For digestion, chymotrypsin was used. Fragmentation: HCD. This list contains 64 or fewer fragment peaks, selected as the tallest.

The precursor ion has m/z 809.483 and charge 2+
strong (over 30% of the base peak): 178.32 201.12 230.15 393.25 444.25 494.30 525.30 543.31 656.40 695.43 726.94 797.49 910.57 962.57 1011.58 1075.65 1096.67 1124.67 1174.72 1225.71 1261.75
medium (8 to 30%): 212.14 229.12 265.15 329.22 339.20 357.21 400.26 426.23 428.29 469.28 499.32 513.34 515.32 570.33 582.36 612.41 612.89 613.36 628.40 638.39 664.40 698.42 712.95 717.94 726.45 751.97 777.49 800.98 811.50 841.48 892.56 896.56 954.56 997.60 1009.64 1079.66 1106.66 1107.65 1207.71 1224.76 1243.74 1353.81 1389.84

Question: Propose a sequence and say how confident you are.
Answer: DLKSVLGQLGITKVF
Certainty: 99%

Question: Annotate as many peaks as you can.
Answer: 201.12 = a2, 212.14 = int(TK-H2O), 229.12 = b2, 230.15 = int(TK), 265.15 = y2, 329.22 = a3, 339.20 = b3-H2O, 357.21 = b3, 393.25 = y3, 400.26 = int(GITK), 426.23 = b4-H2O, 428.29 = int(LKSV), 444.25 = b4, 494.30 = y4, 515.32 = a5, 525.30 = b5-H2O, 543.31 = b5, 613.36 = b12++, 628.40 = a6, 638.39 = b6-H2O, 656.40 = b6, 664.40 = y6, 695.43 = y13++, 717.94 = b14-H2O++, 726.94 = b14++, 751.97 = y14++, 777.49 = y7, 841.48 = b8, 954.56 = b9, 962.57 = y9, 1011.58 = b10, 1075.65 = y10, 1096.67 = a11, 1106.66 = b11-H2O, 1107.65 = b11-NH3, 1124.67 = b11, 1174.72 = y11, 1207.71 = b12-H2O, 1225.71 = b12, 1243.74 = y12-H2O, 1261.75 = y12, 1353.81 = b13, 1389.84 = y13

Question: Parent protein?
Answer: Alpha-1-antitrypsin (SERPINA1, P01009), residues 322 to 336.

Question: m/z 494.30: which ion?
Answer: m/z 494.30 is labelled y4, which refers to the last 4 residues (TKVF), charge 1+.

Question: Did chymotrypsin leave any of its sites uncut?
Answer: Missed after L2, L6 and L9; count 3.

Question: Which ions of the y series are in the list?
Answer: y2, y3, y4, y6, y7, y9, y10, y11, y12, y13 and y14.